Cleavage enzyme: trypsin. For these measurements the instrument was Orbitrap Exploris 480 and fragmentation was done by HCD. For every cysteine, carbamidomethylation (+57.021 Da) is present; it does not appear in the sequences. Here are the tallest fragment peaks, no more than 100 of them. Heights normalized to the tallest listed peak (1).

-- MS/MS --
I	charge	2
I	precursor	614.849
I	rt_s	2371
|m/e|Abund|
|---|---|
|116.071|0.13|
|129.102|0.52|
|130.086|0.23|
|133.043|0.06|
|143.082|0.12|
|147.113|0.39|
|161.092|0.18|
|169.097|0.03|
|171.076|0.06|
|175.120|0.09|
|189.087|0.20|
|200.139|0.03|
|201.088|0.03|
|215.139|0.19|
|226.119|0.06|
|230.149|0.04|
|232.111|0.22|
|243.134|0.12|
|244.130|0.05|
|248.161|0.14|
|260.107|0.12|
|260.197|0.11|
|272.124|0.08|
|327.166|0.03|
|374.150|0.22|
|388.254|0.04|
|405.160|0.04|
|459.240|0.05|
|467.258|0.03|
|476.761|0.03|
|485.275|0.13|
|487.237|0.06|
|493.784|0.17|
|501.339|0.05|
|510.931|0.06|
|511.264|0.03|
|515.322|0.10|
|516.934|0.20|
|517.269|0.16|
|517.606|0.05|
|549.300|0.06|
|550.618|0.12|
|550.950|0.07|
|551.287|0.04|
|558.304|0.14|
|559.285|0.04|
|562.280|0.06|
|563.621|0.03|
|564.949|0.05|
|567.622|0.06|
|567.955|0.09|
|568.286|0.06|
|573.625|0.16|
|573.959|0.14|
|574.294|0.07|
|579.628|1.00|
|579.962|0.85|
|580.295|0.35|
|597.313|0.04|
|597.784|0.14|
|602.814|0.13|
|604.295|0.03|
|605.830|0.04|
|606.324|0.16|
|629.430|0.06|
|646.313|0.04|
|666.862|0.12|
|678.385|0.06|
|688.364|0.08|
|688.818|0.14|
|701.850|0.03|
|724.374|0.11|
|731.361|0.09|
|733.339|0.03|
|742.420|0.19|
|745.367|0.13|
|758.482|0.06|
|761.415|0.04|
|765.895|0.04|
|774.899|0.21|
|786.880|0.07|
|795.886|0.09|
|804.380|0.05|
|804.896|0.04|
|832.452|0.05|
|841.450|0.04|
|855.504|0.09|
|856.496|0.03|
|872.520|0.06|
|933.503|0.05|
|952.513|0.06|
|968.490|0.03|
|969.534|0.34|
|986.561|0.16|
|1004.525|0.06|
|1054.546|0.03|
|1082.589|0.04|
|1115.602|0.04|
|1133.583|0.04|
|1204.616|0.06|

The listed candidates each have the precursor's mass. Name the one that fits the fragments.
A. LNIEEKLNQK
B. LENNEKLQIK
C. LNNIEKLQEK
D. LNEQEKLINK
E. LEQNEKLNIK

The peptide is LENNEKLQIK (B).

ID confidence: 99%
Labelled peaks:
129.102  y1-H2O
147.113  y1
969.534  y8-NH3
130.086  y1-NH3
215.139  a2
493.784  y8²⁺
986.561  y8
558.304  y9²⁺
485.275  y8-NH3²⁺
243.134  b2
260.197  y2
629.430  y5
758.482  y6
872.520  y7
549.300  y9-H2O²⁺
501.339  y4
388.254  y3
1082.589  b9
1115.602  y9